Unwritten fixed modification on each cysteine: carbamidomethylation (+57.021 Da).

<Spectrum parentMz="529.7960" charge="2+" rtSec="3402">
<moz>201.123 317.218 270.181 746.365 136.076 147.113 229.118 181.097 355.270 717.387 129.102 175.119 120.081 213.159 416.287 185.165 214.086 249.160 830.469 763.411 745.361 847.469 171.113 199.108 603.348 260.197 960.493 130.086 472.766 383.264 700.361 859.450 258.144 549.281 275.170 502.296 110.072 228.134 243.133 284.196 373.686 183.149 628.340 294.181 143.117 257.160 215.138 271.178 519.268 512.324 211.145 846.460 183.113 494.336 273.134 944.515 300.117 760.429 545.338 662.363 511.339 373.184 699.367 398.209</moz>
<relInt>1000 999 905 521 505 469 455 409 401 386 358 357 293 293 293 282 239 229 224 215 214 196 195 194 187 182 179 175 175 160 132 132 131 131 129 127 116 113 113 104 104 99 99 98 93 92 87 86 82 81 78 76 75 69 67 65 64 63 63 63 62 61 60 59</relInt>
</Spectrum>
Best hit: DLLNTGGIQK, probability 0.99
Modifications: none | Chemical formula: C45H79N13O16 | Explained intensity: 29% | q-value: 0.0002 | Measured neutral mass: 1057.577 Da
What each peak is:
129.10	y1-H2O
130.09	y1-NH3
147.11	y1
201.12	a2
228.13	int. GGI
229.12	b2
257.16	y2-H2O
258.14	y2-NH3
275.17	y2
502.30	y5
603.35	y6
700.36	y7-NH3
717.39	y7
830.47	y8

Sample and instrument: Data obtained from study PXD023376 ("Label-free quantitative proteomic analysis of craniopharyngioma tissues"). Sample organism: Homo sapiens. Experimental condition: material: tumor tissue; clinical group: adamantinomatous craniopharyngioma. Proteins were digested with trypsin. Recorded with HCD fragmentation (instrument: Q Exactive Plus).